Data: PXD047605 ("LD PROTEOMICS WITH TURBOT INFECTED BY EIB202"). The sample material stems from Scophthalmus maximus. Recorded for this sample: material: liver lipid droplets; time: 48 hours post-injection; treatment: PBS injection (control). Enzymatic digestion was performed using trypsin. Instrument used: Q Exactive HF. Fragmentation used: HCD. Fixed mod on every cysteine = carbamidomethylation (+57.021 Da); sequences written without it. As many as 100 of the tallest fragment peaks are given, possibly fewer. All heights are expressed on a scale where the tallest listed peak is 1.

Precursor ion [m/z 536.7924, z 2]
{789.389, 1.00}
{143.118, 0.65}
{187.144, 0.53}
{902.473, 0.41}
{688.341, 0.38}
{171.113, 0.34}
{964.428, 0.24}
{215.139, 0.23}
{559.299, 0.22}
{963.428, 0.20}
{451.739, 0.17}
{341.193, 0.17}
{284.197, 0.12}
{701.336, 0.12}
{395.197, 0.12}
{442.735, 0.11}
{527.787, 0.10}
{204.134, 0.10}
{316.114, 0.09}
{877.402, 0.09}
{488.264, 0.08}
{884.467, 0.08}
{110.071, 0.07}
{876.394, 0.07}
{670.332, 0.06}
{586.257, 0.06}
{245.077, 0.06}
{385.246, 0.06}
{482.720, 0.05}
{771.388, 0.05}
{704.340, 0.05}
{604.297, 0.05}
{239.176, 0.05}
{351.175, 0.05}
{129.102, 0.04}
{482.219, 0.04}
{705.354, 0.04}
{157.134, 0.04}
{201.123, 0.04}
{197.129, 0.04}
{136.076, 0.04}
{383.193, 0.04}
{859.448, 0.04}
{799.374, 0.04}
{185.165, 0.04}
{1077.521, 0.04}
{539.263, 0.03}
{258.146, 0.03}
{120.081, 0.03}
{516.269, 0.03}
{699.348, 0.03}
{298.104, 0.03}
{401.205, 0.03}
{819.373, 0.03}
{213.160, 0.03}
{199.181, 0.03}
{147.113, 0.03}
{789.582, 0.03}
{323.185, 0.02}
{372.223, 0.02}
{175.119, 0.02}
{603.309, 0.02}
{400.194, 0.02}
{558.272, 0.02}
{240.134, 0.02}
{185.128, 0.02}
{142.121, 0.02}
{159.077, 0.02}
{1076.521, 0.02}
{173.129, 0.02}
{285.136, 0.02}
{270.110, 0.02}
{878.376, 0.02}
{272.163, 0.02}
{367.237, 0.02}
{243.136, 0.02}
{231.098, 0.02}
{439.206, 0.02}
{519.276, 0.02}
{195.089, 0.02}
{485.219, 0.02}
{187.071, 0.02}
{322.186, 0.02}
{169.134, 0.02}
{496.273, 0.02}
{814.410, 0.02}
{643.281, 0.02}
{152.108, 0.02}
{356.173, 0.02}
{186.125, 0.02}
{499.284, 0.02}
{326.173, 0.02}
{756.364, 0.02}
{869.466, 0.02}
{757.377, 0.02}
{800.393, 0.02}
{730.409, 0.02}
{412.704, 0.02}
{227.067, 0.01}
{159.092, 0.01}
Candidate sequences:
- GLLTEAFHGK | 99%
Monoisotopic mass: 1071.5713 Da | Error: -1.0 ppm | Share of listed intensity explained: 68% | Neutral mass: 1071.570 Da | Order not fixed by the main ion series: G1-L2
Assignments: Imm-H = 110.071 | Imm-F = 120.081 | y1-H2O = 129.102 | a2 = 143.118 | y1 = 147.113 | b2 = 171.113 | y2-H2O = 186.125 | int. LT-CO = 187.144 | int. HG = 195.089 | int. LT-H2O = 197.129 | y2 = 204.134 | int. LT = 215.139 | int. TE = 231.098 | b3 = 284.197 | int. FH = 285.136 | y3-H2O = 323.185 | y3 = 341.193 | int. AFH = 356.173 | b4-H2O = 367.237 | b4 = 385.246 | y7++ = 395.197 | y8-H2O++ = 442.735 | y8++ = 451.739 | y4 = 488.264 | b5-H2O = 496.273 | prec-H2O++ = 527.787 | y5 = 559.299 | y6-H2O = 670.332 | y6 = 688.341 | y7 = 789.389 | y8-H2O = 884.467 | y8 = 902.473